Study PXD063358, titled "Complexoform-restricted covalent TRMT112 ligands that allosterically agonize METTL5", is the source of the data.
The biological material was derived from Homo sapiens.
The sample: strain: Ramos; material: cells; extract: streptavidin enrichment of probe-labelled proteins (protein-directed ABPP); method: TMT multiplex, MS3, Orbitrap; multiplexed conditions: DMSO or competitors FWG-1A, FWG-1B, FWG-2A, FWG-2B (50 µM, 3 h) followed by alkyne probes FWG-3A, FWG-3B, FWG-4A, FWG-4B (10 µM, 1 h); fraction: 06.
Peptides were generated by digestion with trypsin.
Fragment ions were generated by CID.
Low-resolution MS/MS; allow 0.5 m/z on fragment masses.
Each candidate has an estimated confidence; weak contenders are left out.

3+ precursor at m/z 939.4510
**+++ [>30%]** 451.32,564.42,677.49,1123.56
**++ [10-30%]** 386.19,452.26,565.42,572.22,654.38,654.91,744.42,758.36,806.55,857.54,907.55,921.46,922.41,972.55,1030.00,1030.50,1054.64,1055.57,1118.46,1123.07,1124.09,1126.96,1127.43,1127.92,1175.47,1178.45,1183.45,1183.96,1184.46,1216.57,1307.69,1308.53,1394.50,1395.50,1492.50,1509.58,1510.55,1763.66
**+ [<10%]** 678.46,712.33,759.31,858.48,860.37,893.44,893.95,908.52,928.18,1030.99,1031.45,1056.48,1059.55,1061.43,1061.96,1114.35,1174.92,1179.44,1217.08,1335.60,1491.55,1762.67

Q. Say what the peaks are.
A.
451.32 → y1
564.42 → y2
677.49 → y3
806.55 → y4
907.55 → y5
1054.64 → y6
712.33 → y10^2+
893.95 → y13^2+
1030.50 → y15^2+
1123.07 → y16^2+
1216.57 → y18^2+
386.19 → b4
572.22 → b6
758.36 → b7
1178.45 → b10
1394.50 → b12
1509.58 → b13
1762.67 → b16
1127.43 → b20^2+
1183.96 → b21^2+
1491.55 → b13-H2O
1492.50 → b13-NH3
1061.43 → b19-H2O^2+
654.38 → b11^2+ or y9^2+
1307.69 → y9 or b11
452.26 → y1 13C
565.42 → y2 13C
678.46 → y3 13C
759.31 → b7 13C
908.52 → y5 13C
1055.57 → y6 13C
1179.44 → b10 13C
1395.50 → b12 13C
1510.55 → b13 13C

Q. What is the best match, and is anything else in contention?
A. (ac)-TGNAGEWC(cam)LM(ox)ESDPGVFTELIK(tmtpro)
Certainty: 99%

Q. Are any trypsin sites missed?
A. Count: 0.

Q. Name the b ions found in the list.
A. b4, b6, b7, b10, b12, b13, b16, b20 and b21.

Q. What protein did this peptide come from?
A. Ubiquitin carboxyl-terminal hydrolase isozyme L5 (UCHL5, Q9Y5K5), residues 2 to 23.